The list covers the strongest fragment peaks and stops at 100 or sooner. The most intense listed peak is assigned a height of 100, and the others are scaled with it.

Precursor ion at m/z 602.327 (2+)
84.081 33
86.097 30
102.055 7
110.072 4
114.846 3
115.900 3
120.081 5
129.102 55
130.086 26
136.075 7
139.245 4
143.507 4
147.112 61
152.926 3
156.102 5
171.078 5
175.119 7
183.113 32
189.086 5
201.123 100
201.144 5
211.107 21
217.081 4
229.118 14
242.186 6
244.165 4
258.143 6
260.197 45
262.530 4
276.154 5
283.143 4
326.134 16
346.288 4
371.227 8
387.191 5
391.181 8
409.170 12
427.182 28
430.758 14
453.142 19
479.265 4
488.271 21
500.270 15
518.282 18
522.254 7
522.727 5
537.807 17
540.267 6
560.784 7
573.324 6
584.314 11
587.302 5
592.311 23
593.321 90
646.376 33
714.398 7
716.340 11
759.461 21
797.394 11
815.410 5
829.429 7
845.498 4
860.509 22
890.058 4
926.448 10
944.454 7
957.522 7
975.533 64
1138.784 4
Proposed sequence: EVDTLKEELK, almost certain, 99%
PTMs: none | Explained intensity: 76% | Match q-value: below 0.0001 | From protein: DNA-directed RNA polymerase subunit beta' (rpoC, A0ABM5M3F4) | Protein positions: 187-196 | Organism: Bacillus atrophaeus
What each peak is: 84.081 [imm(K-17)], 86.097 [imm(L/I)], 102.055 [a1], 129.102 [y1-18], 130.086 [y1-17], 147.112 [y1], 189.086 [DT-28 internal], 201.123 [a2], 211.107 [b2-18], 217.081 [DT internal], 229.118 [b2], 242.186 [y2-18], 258.143 [KE internal], 260.197 [y2], 326.134 [b3-18], 371.227 [y3-18], 427.182 [b4-18], 430.758 [y7^2+], 479.265 [y8-18^2+], 488.271 [y8^2+], 500.270 [y4-18], 518.282 [y4], 537.807 [y9^2+], 540.267 [b5-18], 593.321 [parent-18^2+], 646.376 [y5], 759.461 [y6], 815.410 [b7], 860.509 [y7], 926.448 [b8-18], 944.454 [b8], 957.522 [y8-18], 975.533 [y8]

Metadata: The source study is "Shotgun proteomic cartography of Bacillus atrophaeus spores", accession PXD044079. In terms of species, the sample is from Bacillus atrophaeus ATCC 9372. Experimental condition: strain: ATCC 9372; material: spores; extract: SDS-PAGE single band, trypsin digest. Proteins were subjected to digestion with trypsin. Analysis was carried out on Q Exactive HF.